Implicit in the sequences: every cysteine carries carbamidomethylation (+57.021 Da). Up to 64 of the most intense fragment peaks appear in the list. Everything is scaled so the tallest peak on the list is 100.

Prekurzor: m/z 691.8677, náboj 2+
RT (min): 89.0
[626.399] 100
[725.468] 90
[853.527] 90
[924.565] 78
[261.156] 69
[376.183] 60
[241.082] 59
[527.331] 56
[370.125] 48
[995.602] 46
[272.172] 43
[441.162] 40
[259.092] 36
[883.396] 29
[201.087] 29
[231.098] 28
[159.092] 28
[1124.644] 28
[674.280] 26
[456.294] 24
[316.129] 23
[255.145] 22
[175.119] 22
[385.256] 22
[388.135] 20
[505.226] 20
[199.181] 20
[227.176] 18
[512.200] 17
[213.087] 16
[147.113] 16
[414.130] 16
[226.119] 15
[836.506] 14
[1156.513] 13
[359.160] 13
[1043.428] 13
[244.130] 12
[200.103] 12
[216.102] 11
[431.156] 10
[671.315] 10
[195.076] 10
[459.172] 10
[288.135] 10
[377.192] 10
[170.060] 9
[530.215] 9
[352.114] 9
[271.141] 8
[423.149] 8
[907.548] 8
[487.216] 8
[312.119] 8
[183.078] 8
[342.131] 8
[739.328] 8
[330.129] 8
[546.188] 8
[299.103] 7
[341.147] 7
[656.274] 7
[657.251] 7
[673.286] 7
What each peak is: y1 (175.119), int EA-H2O (183.078), int AQ (200.103), int EA (201.087), a2 (231.098), b2-H2O (241.082), y2-NH3 (255.145), b2 (259.092), int AAQ (271.141), y2 (272.172), int EEA-H2O (312.119), int EEA (330.129), b3-H2O (370.125), y3 (385.256), b3 (388.135), b4-H2O (441.162), y4 (456.294), b4 (459.172), b5-H2O (512.200), y5 (527.331), b5 (530.215), y6 (626.399), y7 (725.468), b7-H2O (739.328), y8-NH3 (836.506), y8 (853.527), y9 (924.565), y10 (995.602), y11 (1124.644)
Best hit: EEEAAQVVAALPR [99%]
Modified residues: none
Chemical formula: C59H99N17O21
Theoretical neutral mass: 1381.7201 Da
Bond coverage: 11 of 12
From protein: Vitellogenin (A0A8R2M827)
Location: 528-540
Species: Bombyx mori
Specificity: one end was not made by the enzyme
Order not shown by the fragments: none

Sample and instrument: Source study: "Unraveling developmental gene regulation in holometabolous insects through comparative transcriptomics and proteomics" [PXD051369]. Organism: Bombyx mori. Experimental condition: material: whole animal; time: egg, freshly laid (white); stage: egg. Proteolysis: trypsin. Fragmentation by HCD; spectra measured on Orbitrap Exploris 480.